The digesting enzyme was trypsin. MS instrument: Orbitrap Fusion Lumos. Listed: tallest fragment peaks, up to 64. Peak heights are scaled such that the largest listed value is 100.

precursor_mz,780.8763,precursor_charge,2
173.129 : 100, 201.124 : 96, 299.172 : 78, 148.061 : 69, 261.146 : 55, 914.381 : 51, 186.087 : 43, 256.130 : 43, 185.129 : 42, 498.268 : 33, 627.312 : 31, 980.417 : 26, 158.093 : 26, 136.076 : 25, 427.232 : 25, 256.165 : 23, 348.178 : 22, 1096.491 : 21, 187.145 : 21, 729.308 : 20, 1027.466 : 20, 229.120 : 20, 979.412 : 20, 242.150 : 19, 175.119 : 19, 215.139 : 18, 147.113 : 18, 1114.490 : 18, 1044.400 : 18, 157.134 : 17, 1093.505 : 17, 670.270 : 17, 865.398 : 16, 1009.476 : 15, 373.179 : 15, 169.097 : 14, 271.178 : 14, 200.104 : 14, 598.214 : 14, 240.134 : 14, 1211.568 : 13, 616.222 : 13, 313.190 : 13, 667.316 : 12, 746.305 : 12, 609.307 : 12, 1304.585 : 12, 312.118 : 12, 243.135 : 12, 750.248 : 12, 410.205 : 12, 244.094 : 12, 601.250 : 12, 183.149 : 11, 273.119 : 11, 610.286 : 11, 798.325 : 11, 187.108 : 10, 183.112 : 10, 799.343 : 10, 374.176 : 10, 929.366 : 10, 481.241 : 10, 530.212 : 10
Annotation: {"y1 +E": 148.061, "y2 +L": 261.146, "y3 +S": 348.178, "b2 +NA": 186.087, "b3 +L": 299.172, "b4 +Q": 427.232, "b5 +A": 498.268, "b6 +E": 627.312, "b9 +GDD": 914.381, "b10 +L": 1027.466, "b11 +S": 1114.490, "y2-H2O": 243.135, "b4-NH3": 410.205, "b5-NH3": 481.241, "b6-H2O": 609.307, "b6-NH3": 610.286, "b7-NH3": 667.316, "b10-H2O": 1009.476, "b11-H2O": 1096.491, "a2": 158.093, "a3": 271.178, "int AL-CO": 157.134, "int SV-H2O": 169.097, "int LS-CO": 173.129, "int LS-H2O": 183.112, "int AL": 185.129, "int SV": 187.108, "int QA": 200.104, "int LS": 201.124, "int DL": 229.120, "int LQ": 242.150, "int ALQ": 313.190}
Sequence: NALQAEGDDLSVSLE 99%
Mods: none
Precursor error: +4.2 ppm
Explained intensity: 65%
Bond coverage: 11 of 14
Measured neutral mass: 1559.738 Da
Order not fixed by the main ion series: N1-A2, G7-D9